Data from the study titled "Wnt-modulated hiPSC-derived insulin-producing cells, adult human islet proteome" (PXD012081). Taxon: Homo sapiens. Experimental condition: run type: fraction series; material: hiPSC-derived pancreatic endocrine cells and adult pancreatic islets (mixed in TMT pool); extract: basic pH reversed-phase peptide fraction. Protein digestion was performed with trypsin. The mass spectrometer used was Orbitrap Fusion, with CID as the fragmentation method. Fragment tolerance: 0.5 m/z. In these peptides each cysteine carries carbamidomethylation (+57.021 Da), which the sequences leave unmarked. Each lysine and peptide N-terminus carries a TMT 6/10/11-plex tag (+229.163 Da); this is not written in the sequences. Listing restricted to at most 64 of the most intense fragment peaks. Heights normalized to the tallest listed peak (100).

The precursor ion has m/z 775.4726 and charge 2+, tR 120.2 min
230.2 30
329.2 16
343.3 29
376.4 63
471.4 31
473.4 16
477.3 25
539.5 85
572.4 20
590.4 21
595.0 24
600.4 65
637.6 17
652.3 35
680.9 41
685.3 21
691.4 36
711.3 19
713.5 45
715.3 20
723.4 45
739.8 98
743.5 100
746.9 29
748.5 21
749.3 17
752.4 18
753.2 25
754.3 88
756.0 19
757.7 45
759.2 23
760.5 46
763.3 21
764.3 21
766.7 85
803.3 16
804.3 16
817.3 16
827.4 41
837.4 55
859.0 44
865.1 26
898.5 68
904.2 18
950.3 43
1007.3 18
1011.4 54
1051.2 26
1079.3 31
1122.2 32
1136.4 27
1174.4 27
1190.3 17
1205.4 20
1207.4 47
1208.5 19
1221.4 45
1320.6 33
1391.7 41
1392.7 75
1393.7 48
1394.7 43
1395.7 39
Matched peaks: 376.4 is y1 +K, 539.5 is y2 +Y, 652.3 is y3 +I, 723.4 is y4 +A, 837.4 is y5 +N, 950.3 is y6 +L, 1079.3 is y7 +E, 1207.4 is y8 +Q, 343.3 is b1 +I, 471.4 is b2 +Q, 600.4 is b3 +E, 713.5 is b4 +L, 827.4 is b5 +N, 898.5 is b6 +A, 1011.4 is b7 +I, 1174.4 is b8 +Y, 572.4 is a3, 766.7 is prec-H2O 2+, 1208.5 is y8 iso1
Peptide call: IQELNAIYK
Certainty: confident
Not ruled out: none in contention
Modified residues: only the fixed ones
Monoisotopic mass: 1548.9281 Da
Precursor mass error: +1.6 ppm
Cleavages seen: 8 of 8
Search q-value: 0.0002
From protein: Guanine nucleotide exchange factor DBS (MCF2L, O15068)
Protein positions: 511-519
Organism: Homo sapiens